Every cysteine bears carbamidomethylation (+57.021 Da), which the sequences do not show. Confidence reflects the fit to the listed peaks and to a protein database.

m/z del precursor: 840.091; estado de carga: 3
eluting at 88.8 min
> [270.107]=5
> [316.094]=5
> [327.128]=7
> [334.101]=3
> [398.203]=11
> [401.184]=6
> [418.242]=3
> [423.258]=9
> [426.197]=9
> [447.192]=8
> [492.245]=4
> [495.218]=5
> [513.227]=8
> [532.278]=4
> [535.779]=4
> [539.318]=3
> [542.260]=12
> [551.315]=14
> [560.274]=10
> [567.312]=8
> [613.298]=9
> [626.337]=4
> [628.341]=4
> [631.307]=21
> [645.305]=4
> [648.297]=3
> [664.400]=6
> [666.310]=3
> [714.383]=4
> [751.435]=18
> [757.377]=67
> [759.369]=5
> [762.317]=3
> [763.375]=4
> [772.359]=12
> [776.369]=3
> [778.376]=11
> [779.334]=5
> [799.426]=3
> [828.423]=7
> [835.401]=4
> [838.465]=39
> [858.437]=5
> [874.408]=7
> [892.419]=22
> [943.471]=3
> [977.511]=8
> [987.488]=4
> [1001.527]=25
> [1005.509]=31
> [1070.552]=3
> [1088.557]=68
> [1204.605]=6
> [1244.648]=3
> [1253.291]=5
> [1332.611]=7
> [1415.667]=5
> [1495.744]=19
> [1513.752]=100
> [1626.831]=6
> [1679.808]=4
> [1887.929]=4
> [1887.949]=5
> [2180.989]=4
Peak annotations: 423.258 = y3, 551.315 = y4, 664.400 = y5, 751.435 = y6, 838.465 = y7, 1001.527 = y8, 1088.557 = y9, 1244.648 = y11, 1513.752 = y14, 757.377 = y14++, 1626.831 = y15, 1887.949 = y18, 334.101 = b3, 447.192 = b4, 560.274 = b5, 631.307 = b6, 778.376 = b7, 835.401 = b8, 892.419 = b9, 1005.509 = b10, 1070.552 = y9-H2O, 535.779 = y9-H2O++, 1495.744 = y14-H2O, 270.107 = b3-CH4SO, 316.094 = b3-H2O, 542.260 = b5-H2O, 567.312 = b6-CH4SO, 613.298 = b6-H2O, 714.383 = b7-CH4SO, 828.423 = b9-CH4SO, 874.408 = b9-H2O, 987.488 = b10-H2O, 532.278 = a5, 977.511 = a10, 327.128 = int(PGDG), 426.197 = int(PGDGV), 492.245 = int(SIQY), 513.227 = int(PGDGVS)
Best match: EGM[+15.9949]ILAFGGLPGDGVSYSSIQYLK
How sure: very high
Runners-up: none found
Mods: oxidation on M3 | Formula: C114H176N26O36S | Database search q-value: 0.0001 | Precursor neutral mass: 2517.251 Da

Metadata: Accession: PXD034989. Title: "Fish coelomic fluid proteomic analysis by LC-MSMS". The enzyme used for digestion was trypsin. Analysis was carried out on timsTOF Pro.